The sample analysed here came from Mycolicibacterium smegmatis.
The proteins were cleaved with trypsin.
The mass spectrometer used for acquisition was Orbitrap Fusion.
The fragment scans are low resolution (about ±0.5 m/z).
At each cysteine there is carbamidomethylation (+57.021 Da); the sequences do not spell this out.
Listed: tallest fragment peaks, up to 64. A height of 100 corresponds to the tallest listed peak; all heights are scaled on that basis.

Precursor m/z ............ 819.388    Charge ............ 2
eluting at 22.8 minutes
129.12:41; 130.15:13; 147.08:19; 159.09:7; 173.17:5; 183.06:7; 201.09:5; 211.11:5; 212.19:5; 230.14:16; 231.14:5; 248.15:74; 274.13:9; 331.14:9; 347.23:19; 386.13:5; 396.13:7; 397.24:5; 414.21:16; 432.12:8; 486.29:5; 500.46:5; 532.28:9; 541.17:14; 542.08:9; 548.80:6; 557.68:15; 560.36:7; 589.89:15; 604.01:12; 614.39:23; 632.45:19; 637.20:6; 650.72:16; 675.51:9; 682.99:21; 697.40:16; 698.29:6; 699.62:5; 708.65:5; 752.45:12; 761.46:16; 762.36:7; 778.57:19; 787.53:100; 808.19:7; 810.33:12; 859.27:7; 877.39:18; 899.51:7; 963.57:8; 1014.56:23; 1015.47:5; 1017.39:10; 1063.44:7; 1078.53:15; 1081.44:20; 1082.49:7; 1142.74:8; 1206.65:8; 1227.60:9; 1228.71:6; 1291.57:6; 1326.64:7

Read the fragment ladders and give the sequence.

The precursor is at m/z 819.388, its charge is 2+, and its neutral mass is 1636.761 Da.

y-ion series, C-terminus onward, starting at 19.018 (water plus a proton):
y1 147.08: +128.06 = K/Q
y2 248.15: +101.07 = T
y3 347.23: +99.08 = V
y? 614.39: +267.16 = residues not identified by this step
y? 761.46: +147.07 = maybe F, or M(+15.99)
y? 963.57: +202.11 = a gap that fits A + M, or D + S, or T + T (order open)
y? 1078.53: +114.96 = D
y? 1206.65: +128.12 = K/Q
What is left from the last y ion to MH+: 431.12 = residues not identified by this step

Beginning at a proton (1.007), read the b ions from the N-terminus:
b2 159.09: +158.08 = a gap that fits A + S, or G + T (order open)
b3 274.13: +115.04 = D
b4 331.14: +57.01 = G
b5 432.12: +100.98 = T
b6 560.36: +128.24 = K/Q
b7 675.51: +115.15 = D
b8 762.36: +86.85 = S
b9 877.39: +115.03 = D
b11 1081.44: +204.05 = a gap that fits F + G, or G + M(+15.99) (order open)
b13 1291.57: +210.13 = a gap that fits L/I + P (order open)
What is left from the last b ion to MH+ less water: 328.19 = residues not identified by this step

The complement of y 614.39 lies 57.05 from b 1081.44: G

That gives <158.08>DGT(K/Q)DSD<147.07>G<210.13>VT(K/Q); these steps do not settle the rest.

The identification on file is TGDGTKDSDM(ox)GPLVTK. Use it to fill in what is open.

TG accounts for the 158.08 gap (calc. 158.069).
M(ox) accounts for the 147.07 gap (calc. 147.035).
PL accounts for the 210.13 gap (calc. 210.137).
Total: 1636.761 Da calculated, 1636.761 Da from the precursor.

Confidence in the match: near certain
Identified fragments: 248.15 y2; 129.12 y1-H2O; 614.39 y6; 682.99 y13 2+; 1081.44 b11; 347.23 y3; 147.08 y1; 877.39 b9; 761.46 y7; 414.21 b5-H2O; 230.14 y2-H2O; 1078.53 y10; 589.89 b12 2+; 604.01 y11 2+; 810.33 prec-H2O 2+; 274.13 b3; 675.51 b7; 532.28 a6; 331.14 b4; 432.12 b5; 1206.65 y11; 963.57 y9; 560.36 b6; 159.09 b2; 1082.49 b11 iso1; 859.27 b9-H2O; 762.36 b8; 1063.44 b11-H2O; 1291.57 b13